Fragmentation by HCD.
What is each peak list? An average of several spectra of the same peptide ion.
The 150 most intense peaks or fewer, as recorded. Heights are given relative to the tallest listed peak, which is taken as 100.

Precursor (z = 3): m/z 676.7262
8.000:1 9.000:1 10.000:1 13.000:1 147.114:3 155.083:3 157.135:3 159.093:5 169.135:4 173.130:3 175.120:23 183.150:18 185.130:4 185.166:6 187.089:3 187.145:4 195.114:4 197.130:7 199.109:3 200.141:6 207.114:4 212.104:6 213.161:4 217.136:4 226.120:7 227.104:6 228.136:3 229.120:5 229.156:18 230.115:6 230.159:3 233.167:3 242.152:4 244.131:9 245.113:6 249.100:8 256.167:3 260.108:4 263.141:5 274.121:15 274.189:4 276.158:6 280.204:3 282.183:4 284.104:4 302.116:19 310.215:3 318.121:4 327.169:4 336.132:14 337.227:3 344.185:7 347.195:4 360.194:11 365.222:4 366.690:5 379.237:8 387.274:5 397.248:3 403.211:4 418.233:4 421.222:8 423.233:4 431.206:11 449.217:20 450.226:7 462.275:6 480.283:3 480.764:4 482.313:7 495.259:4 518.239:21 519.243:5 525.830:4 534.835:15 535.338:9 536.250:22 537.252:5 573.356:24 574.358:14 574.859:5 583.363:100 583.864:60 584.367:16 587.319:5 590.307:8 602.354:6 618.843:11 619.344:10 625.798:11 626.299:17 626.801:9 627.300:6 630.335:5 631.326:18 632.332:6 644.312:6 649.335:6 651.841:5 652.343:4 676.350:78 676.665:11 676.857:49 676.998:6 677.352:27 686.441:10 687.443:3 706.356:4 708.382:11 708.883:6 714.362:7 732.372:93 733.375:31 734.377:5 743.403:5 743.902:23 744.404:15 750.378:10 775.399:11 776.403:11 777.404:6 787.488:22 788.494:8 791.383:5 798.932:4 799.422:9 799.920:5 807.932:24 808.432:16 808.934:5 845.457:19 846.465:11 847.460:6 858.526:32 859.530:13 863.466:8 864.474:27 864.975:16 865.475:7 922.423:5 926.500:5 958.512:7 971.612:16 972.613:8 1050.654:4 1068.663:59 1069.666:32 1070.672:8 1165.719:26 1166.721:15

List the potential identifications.
Q[-17.0265]HSLSLTLPPLATIWLVR, 0.99

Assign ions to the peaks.
583.363 = y10++; 732.372 = b7-H2O+; 583.864 = y10++ isotope; 1068.663 = y9+; 858.526 = y7+; 1069.666 = y9+ isotope; 733.375 = b7-H2O+ isotope; 1165.719 = y10+; 573.356 = y4+; 175.120 = y1+; 787.488 = y6+; 536.250 = b5+; 518.239 = b5-H2O+; 449.217 = b4+; 845.457 = b8-H2O+; 631.326 = b6-H2O+; 584.367 = y10++ 2nd isotope; 971.612 = y8+; 534.835 = y9++; 1166.721 = y10+ isotope; 336.132 = b3+; 574.358 = y4+ isotope; 859.530 = y7+ isotope; 846.465 = b8-H2O+ isotope; 431.206 = b4-H2O+; 686.441 = y5+; 750.378 = b7+; 535.338 = y9++ isotope; 788.494 = y6+ isotope; 1070.672 = y9+ 2nd isotope; 379.237 = int. PPLA; 421.222 = a4+; 249.100 = b2+; 972.613 = y8+ isotope; 863.466 = b8+; 450.226 = b4+ isotope; 632.332 = b6-H2O+ isotope; 185.166 = int. LV-CO; 847.460 = b8-H2O+ 2nd isotope; 649.335 = b6+; 159.093 = immonium W; 734.377 = b7-H2O+ 2nd isotope; 387.274 = y3+; 366.690 = b7-H2O++; 519.243 = b5-H2O+ isotope; 537.252 = b5+ isotope; 274.189 = y2+; 480.764 = b9++; 282.183 = int. PLA; 185.130 = int. LA; 213.161 = int. LV; 318.121 = b3-H2O+; 195.114 = int. PP; 1050.654 = y9-H2O+; 525.830 = y9-H2O++; 423.233 = b8-H2O++; 687.443 = y5+ isotope; 480.283 = int. PPLAT; 157.135 = int. LA-CO